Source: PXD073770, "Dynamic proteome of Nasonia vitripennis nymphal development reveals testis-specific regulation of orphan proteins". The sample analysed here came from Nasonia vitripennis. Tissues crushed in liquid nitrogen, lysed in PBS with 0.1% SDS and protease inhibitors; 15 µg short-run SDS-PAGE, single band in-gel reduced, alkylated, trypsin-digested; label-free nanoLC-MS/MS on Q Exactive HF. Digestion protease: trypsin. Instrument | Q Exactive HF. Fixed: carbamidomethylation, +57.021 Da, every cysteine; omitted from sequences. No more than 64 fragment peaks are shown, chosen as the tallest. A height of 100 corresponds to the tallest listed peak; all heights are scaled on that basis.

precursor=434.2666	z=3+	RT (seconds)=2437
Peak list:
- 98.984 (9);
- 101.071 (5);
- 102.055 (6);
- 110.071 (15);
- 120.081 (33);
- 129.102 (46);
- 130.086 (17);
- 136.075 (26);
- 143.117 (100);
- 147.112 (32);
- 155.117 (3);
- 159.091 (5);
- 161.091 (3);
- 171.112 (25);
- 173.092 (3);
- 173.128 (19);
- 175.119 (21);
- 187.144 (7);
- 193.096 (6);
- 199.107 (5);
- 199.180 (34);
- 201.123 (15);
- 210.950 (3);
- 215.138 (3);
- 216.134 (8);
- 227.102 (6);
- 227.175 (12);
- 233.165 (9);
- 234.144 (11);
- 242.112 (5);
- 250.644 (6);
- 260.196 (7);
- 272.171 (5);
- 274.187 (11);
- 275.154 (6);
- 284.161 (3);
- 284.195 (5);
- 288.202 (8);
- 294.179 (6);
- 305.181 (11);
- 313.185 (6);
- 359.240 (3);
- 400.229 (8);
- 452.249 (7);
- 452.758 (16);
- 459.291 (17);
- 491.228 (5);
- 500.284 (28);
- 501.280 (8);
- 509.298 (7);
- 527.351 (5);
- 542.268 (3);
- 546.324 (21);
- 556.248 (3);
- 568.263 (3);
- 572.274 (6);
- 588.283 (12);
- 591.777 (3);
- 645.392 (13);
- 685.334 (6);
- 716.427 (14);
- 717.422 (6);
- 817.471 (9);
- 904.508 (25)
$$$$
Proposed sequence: GLLLSTAVSPSKK (very strong, 98%)
Theoretical neutral mass: 1299.7762 Da; Mass error: +1.4 ppm; Share of listed intensity explained: 45%; Bonds covered: 9 of 12; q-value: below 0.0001; Species: Nasonia vitripennis
Peak annotations: 147.11 y1, 459.29 y4, 546.32 y5, 645.39 y6, 716.43 y7, 817.47 y8, 904.51 y9, 452.76 y9++, 509.30 y10++, 171.11 b2, 284.20 b3, 129.10 y1-H2O, 130.09 y1-NH3, 143.12 a2, 284.16 internal VSP, 313.19 internal PSK